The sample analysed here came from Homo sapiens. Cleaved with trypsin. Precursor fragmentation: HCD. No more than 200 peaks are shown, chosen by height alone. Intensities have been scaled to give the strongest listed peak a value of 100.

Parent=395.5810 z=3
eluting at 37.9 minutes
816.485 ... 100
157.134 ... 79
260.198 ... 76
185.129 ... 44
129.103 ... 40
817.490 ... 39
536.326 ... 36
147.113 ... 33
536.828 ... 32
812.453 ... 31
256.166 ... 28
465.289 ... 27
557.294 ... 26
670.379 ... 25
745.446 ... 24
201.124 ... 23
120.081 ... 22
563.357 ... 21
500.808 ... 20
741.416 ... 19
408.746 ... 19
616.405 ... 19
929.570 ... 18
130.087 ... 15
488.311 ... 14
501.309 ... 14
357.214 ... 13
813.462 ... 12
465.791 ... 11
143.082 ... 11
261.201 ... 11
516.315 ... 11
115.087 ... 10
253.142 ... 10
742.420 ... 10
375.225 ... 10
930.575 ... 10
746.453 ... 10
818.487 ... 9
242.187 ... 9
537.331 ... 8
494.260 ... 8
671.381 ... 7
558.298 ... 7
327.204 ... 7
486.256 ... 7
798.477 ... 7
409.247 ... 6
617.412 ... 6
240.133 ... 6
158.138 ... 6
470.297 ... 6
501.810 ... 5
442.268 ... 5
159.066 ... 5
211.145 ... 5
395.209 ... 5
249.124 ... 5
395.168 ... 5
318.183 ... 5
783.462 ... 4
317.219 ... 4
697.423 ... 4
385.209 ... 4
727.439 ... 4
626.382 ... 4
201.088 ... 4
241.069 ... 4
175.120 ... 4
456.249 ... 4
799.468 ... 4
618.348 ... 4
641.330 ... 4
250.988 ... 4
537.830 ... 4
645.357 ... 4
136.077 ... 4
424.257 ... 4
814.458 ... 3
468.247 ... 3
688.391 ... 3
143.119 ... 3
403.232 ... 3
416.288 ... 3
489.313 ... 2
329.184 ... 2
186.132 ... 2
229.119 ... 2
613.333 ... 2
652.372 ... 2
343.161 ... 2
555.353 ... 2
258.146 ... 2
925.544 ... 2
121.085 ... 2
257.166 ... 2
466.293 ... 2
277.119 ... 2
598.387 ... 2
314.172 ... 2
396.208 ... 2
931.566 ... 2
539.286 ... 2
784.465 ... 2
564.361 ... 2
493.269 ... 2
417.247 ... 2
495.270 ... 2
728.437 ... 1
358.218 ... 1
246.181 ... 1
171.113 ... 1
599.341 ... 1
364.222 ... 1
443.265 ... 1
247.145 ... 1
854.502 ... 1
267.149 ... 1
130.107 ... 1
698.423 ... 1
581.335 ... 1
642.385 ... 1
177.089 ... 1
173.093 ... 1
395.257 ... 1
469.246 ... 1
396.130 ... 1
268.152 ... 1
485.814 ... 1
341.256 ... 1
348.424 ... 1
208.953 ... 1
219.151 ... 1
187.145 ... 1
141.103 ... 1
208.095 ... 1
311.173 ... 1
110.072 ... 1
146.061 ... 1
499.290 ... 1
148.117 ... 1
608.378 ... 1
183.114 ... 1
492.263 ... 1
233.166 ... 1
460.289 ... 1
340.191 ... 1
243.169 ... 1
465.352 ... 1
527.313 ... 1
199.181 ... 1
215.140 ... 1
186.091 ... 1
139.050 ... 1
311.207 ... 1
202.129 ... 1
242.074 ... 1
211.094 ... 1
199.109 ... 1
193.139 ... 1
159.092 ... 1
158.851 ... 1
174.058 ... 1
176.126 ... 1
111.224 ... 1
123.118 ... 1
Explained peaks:
115.087: int(AA-CO)
129.103: y1-H2O
130.087: y1-NH3
130.107: y1-H2O+i
143.082: int(AA)
147.113: y1
148.117: y1+i
157.134: a2
158.138: a2+i
173.093: int(AE-CO)
185.129: b2
186.132: b2+i
201.088: int(AE)
201.124: int(LD-CO)
202.129: int(LD-CO)+i
229.119: int(LD)
240.133: int(EK-H2O)
242.187: y2-H2O
243.169: y2-NH3
256.166: b3
258.146: int(EK)
260.198: y2
261.201: y2+i
311.173: int(AEK-H2O)
314.172: int(IAE)
327.204: int(AAIA)
329.184: int(AEK)
357.214: y3-H2O
358.218: y3-H2O+i
364.222: y6-H2O²⁺
375.225: y3
385.209: int(AIAE)
408.746: y7²⁺
409.247: y7²⁺+i
442.268: int(IAEK)
465.289: y8²⁺
465.791: y8²⁺+i
466.293: y8²⁺+2i
470.297: y4-H2O
486.256: int(EKLD)
488.311: y4
489.313: y4+i
500.808: y9²⁺
501.309: y9²⁺+i
501.810: y9²⁺+2i
536.326: y10²⁺
536.828: y10²⁺+i
537.331: y10²⁺+2i
537.830: y10²⁺+3i
616.405: y5
617.412: y5+i
697.423: b7
698.423: b7+i
727.439: y6-H2O
728.437: y6-H2O+i
745.446: y6
746.453: y6+i
798.477: y7-H2O
816.485: y7
817.490: y7+i
818.487: y7+2i
925.544: b9
929.570: y8
930.575: y8+i
Match: IAAIAEKLDLK, 0.99
Modified residues: none | Matched intensity: 70% | Cleavages seen: 10 of 10 | Precursor neutral mass: 1183.721 Da